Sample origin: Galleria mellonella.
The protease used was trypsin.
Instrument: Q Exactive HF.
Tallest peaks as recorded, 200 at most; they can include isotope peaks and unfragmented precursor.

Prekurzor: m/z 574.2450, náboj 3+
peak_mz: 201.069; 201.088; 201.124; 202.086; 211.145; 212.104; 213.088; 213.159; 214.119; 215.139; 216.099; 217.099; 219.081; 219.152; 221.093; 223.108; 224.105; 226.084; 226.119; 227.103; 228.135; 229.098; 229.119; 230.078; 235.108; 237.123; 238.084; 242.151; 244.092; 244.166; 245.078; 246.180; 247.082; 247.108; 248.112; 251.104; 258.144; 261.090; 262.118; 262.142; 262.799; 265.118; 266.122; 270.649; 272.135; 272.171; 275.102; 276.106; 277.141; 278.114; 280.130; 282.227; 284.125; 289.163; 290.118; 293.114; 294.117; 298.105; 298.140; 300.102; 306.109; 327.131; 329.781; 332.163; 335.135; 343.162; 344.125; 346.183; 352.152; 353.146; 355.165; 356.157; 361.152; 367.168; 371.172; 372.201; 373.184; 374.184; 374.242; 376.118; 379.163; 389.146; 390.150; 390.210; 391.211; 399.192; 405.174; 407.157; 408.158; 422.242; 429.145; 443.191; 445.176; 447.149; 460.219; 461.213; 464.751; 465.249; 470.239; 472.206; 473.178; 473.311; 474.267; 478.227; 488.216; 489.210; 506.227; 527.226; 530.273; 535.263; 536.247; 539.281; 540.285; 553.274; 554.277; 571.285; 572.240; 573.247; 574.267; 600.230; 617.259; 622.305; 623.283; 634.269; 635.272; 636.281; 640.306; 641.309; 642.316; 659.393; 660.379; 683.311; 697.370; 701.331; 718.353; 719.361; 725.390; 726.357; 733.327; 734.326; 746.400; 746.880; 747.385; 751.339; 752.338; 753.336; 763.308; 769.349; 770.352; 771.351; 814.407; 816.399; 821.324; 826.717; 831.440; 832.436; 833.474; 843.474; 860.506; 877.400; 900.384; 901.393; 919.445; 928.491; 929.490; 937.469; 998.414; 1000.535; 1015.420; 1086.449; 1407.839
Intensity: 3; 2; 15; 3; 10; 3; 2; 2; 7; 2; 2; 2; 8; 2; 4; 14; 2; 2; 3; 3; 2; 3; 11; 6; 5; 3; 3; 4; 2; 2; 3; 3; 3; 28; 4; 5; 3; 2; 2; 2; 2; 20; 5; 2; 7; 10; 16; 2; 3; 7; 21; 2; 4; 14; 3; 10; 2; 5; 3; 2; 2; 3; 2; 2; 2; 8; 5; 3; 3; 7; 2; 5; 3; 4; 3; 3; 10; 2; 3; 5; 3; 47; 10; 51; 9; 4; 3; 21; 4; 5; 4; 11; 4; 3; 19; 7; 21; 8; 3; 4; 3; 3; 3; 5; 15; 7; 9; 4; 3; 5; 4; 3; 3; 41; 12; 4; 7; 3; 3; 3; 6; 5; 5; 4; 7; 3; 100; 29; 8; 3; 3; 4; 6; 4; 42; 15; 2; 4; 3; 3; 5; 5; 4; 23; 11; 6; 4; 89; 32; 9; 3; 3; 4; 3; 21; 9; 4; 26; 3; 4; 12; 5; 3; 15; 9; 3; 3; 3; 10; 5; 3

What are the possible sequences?
EYNVEAN[Deamidated]MESYTNR (prob. 99%)

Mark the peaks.
y2	289.163
y3	390.210
y4	553.274
y4(2+)	277.141
y5	640.306
y6	769.349
y7	900.384
y8	1015.420
y9	1086.449
b2	293.114
b3	407.157
b4	506.227
b5	635.272
b7	821.324
y2-17	272.135
y3-18	372.201
y3-17	373.184
y4-18	535.263
y4-17	536.247
y5-17	623.283
y6-18	751.339
b2-18	275.102
b3-18	389.146
b4-18	488.216
b5-18	617.259
a2	265.118
a3	379.163
a4	478.227
int EA	201.088
int VE-28	201.124
int NV	214.119
int TN	216.099
int SY-28	223.108
int VE	229.119
int SY	251.104
int ME	261.090
int YN	278.114
int NVE	343.162
int SYT	352.152
int N[Deamidated]ME	376.118
a2 13C	266.122
b2-18 13C	276.106
b2 13C	294.117
y3-17 13C	374.184
b3-18 13C	390.150
y3 13C	391.211
b3 13C	408.158
y4 13C	554.277
b5 13C	636.281
y5 13C	641.309
y5 13C2	642.316
y6-18 13C	752.338
y6-18 13C2	753.336
y6 13C	770.352
y6 13C2	771.351
y7 13C	901.393

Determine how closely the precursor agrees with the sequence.
Theoretical m/z 574.2422; mass error +5.0 ppm.

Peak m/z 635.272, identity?
The ion b5 accounts for m/z 635.272: the first 5 residues (EYNVE), charge 1+.